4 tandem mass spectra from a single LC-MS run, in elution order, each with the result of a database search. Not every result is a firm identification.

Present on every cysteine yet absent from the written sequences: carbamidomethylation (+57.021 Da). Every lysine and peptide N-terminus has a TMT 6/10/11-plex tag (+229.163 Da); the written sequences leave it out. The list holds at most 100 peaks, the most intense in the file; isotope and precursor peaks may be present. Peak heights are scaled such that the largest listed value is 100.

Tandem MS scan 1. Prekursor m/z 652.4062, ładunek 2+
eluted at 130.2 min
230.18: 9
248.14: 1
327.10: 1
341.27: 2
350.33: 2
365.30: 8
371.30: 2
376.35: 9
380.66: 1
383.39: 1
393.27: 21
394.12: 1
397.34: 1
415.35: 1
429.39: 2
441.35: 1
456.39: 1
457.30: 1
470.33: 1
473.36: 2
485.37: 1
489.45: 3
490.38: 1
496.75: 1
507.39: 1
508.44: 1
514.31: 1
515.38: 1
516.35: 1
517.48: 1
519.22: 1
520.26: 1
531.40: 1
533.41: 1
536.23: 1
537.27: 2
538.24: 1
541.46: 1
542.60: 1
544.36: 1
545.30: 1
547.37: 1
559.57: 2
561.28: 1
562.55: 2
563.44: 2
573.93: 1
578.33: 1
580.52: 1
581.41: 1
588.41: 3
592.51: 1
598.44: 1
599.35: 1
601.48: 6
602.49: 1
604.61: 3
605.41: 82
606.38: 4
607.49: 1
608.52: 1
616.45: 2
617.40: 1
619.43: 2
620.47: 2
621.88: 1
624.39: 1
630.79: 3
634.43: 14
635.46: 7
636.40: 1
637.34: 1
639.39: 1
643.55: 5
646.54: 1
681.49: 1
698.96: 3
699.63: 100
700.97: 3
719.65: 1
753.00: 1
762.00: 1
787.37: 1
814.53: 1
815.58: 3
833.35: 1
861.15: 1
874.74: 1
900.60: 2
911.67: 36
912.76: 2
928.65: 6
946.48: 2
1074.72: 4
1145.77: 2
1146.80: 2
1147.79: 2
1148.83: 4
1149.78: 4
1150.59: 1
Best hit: YPDPLIK
P(correct): 90%
Other contenders: n/a
PTMs: only the fixed ones
Chemical formula: C57[13C]8H104N10[15N]2O15
Precursor mass error: +1.9 ppm
Explained intensity: 66%
Peak annotations: [(365.30, "a1"), (376.35, "y1"), (393.27, "b1"), (394.12, "b1+i"), (473.36, "b2-NH3"), (489.45, "y2"), (588.41, "b3-NH3"), (605.41, "b3"), (606.38, "b3+i"), (643.55, "precursor-H2O^2"), (699.63, "y4"), (815.58, "b5"), (911.67, "y6"), (912.76, "y6+i"), (928.65, "b6")]

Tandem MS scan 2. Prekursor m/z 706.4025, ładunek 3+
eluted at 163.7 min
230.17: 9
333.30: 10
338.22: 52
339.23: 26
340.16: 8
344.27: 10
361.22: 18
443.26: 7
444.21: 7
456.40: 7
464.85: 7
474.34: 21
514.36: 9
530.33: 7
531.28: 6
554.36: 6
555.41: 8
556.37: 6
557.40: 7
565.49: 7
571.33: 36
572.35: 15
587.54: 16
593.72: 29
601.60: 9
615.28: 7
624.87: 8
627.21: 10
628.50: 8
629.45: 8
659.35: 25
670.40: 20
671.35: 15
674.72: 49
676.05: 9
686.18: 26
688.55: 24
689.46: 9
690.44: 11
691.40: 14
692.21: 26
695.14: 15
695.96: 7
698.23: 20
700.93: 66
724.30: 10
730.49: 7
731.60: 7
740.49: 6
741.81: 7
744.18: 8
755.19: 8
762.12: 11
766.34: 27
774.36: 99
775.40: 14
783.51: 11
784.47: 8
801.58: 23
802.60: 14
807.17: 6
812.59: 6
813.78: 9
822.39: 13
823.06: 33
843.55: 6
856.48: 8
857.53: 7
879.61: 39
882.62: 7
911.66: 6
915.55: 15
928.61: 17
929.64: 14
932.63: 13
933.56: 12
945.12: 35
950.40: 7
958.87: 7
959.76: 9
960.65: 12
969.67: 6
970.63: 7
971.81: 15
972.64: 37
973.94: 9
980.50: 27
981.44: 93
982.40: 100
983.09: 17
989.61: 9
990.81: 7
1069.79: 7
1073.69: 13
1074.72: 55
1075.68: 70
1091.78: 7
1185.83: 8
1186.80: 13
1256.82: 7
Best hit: no confident match

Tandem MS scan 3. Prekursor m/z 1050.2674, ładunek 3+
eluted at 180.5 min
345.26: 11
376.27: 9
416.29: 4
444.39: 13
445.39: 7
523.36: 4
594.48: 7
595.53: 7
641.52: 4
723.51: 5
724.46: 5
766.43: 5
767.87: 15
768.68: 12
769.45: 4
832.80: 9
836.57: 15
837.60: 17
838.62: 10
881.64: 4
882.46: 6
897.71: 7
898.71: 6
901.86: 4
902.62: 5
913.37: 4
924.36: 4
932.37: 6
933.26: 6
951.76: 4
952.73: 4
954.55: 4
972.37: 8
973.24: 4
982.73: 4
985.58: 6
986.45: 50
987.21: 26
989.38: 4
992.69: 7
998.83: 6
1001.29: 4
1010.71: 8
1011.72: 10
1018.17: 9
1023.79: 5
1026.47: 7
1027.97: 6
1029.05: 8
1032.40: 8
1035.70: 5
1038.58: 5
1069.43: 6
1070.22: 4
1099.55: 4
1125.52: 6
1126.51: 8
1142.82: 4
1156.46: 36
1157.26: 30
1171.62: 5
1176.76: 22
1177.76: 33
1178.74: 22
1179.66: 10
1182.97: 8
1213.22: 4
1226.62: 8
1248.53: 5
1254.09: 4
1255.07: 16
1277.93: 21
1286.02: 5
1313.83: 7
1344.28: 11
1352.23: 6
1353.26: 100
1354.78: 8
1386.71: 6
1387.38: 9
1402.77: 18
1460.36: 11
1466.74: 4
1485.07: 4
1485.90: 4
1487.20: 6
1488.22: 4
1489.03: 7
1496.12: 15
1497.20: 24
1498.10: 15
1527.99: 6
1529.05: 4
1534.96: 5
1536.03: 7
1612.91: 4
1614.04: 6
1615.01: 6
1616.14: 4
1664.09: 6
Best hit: no peptide assigned

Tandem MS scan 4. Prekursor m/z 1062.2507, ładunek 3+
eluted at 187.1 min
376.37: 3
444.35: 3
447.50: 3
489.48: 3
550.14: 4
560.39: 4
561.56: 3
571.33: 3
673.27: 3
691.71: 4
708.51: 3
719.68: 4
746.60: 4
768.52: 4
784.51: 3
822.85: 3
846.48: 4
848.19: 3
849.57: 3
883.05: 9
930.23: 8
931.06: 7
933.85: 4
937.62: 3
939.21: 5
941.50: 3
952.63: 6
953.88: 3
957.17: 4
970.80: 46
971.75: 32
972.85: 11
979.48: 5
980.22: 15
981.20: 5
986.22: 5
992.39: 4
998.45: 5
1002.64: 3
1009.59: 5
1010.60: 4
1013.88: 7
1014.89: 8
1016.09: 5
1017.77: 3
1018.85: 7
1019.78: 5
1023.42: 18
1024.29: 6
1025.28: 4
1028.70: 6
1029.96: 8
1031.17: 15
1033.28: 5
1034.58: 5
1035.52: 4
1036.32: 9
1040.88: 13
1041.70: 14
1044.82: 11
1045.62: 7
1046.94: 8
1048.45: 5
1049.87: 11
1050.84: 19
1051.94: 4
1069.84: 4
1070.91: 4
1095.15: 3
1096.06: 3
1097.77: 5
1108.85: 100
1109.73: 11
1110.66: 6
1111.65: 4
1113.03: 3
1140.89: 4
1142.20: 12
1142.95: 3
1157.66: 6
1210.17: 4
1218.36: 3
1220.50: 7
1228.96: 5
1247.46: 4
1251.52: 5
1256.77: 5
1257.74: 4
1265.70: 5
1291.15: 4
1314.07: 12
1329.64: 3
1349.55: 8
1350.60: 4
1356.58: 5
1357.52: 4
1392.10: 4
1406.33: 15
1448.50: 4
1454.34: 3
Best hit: VDIDDHTDLAIEYEVSAVPTVLAIK
P(correct): 90%
Other contenders: n/a
PTMs: only the fixed ones
Chemical formula: C138[13C]8H236N30[15N]2O46
Precursor mass error: -0.6 ppm
Explained intensity: 16%
Peak annotations: [(376.37, "y1"), (444.35, "b2"), (489.48, "y2"), (560.39, "y3"), (970.80, "y7"), (971.75, "y7+i"), (1023.42, "y17^2 or b16^2"), (1069.84, "y8"), (1070.91, "y8+i"), (1140.89, "y9")]

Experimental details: Organism: Mus musculus. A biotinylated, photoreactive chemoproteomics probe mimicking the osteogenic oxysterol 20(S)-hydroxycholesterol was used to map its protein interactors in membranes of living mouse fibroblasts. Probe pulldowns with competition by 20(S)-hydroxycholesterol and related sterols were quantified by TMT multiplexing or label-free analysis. Recorded for this sample: strain: NIH3T3; material: cell lysate; extract: biotinylated 20(S)-hydroxycholesterol probe pulldown; method: TMT10plex labelling, real-time search. Digestion protease: trypsin. The fragmentation method was CID. Fragment m/z values are accurate only to about 0.5.